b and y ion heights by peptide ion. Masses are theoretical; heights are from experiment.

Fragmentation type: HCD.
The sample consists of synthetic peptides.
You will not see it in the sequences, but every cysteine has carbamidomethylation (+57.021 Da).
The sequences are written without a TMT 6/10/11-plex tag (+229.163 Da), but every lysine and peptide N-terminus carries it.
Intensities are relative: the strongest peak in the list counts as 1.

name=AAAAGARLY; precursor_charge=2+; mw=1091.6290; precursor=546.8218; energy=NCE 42
182.081 : 0.150 <y1>
295.165 : 0.120 <y2>
301.207 : 0.390 <b1>
372.244 : 0.400 <b2>
399.743 : 0.590 <b7++>
443.282 : 0.680 <b3>
451.266 : 0.060 <y3>
456.285 : 0.030 <b8++>
514.319 : 0.560 <b4>
522.303 : 0.040 <y4>
571.340 : 1.000 <b5>
579.325 : 0.100 <y5>
642.377 : 0.430 <b6>
650.362 : 0.130 <y6>
721.399 : 0.170 <y7>
792.436 : 0.290 <y8>

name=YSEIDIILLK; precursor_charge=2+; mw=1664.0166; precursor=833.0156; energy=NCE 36
376.276 : 0.570 <y1>
393.234 : 0.300 <b1>
480.266 : 0.130 <b2>
489.360 : 0.370 <y2>
602.444 : 0.420 <y3>
609.308 : 0.370 <b3>
715.528 : 0.190 <y4>
722.392 : 0.160 <b4>
828.612 : 0.340 <y5>
837.419 : 1.000 <b5>
943.639 : 0.180 <y6>
950.503 : 0.400 <b6>
1056.723 : 0.110 <y7>
1063.587 : 0.390 <b7>
1176.671 : 0.330 <b8>
1185.766 : 0.040 <y8>
1272.798 : 0.190 <y9>
1289.755 : 0.120 <b9>

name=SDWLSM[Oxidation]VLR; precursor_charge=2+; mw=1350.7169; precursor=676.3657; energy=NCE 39
175.119 : 0.890 <y1>
288.203 : 0.090 <y2>
317.202 : 0.160 <b1>
387.271 : 0.100 <y3>
432.229 : 1.000 <b2>
618.308 : 0.380 <b3>
731.393 : 0.300 <b4>
734.423 : 0.020 <y6>
818.425 : 0.230 <b5>
920.502 : 0.060 <y7>
965.460 : 0.100 <b6>
1035.529 : 0.010 <y8>
1064.528 : 0.040 <b7>
1177.612 : 0.020 <b8>

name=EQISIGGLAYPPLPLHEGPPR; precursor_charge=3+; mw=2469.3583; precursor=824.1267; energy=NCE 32
175.119 : 0.013 <y1>
346.677 : 0.026 <y6++>
369.224 : 0.013 <y3>
426.246 : 0.078 <y4>
451.746 : 0.078 <y8++>
487.271 : 0.026 <b2>
508.288 : 0.026 <y9++>
555.289 : 0.026 <y5>
556.814 : 0.052 <y10++>
600.355 : 0.104 <b3>
605.341 : 1.000 <y11++>
686.872 : 0.052 <y12++>
687.387 : 0.091 <b4>
692.347 : 0.026 <y6>
800.472 : 0.091 <b5>
805.432 : 0.013 <y7>
857.493 : 0.039 <b6>
902.484 : 0.221 <y8>
914.514 : 0.377 <b7>
1015.568 : 0.039 <y9>
1027.599 : 0.143 <b8>
1098.636 : 0.390 <b9>
1112.621 : 0.286 <y10>
1209.674 : 0.571 <y11>
1261.699 : 0.260 <b10>
1372.737 : 0.052 <y12>
1443.774 : 0.026 <y13>

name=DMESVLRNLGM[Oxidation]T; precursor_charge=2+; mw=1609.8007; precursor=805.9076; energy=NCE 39
120.066 : 0.060 <y1>
267.101 : 0.040 <y2>
345.197 : 1.000 <b1>
476.238 : 0.250 <b2>
530.787 : 0.420 <b7++>
587.808 : 0.210 <b8++>
605.280 : 0.470 <b3>
644.350 : 0.130 <b9++>
672.861 : 0.350 <b10++>
692.312 : 0.640 <b4>
746.378 : 0.060 <b11++>
791.381 : 0.890 <b5>
904.465 : 0.410 <b6>
1006.535 : 0.030 <y9>
1266.618 : 0.030 <y11>
1344.714 : 0.030 <b10>

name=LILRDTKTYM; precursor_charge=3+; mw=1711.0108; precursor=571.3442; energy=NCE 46
150.058 : 0.110 <y1>
313.122 : 0.110 <y2>
343.254 : 0.970 <b1>
363.265 : 0.100 <b4++>
420.779 : 0.170 <b5++>
456.338 : 1.000 <b2>
471.303 : 0.030 <b6++>
569.422 : 0.300 <b3>
628.847 : 0.020 <y8++>
771.427 : 0.080 <y4>
840.550 : 0.030 <b5>
872.475 : 0.080 <y5>
941.598 : 0.110 <b6>
987.502 : 0.050 <y6>

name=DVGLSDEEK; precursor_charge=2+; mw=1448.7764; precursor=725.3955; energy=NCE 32
345.197 : 1.000 <b1>
376.276 : 0.500 <y1>
444.266 : 0.380 <b2>
501.287 : 0.320 <b3>
505.318 : 0.280 <y2>
553.301 : 0.010 <y8++>
614.371 : 0.320 <b4>
634.361 : 0.730 <y3>
701.403 : 0.150 <b5>
749.388 : 0.190 <y4>
816.430 : 0.690 <b6>
836.420 : 0.430 <y5>
945.473 : 0.230 <b7>
949.504 : 0.150 <y6>
1006.525 : 0.560 <y7>
1074.515 : 0.250 <b8>
1105.594 : 0.580 <y8>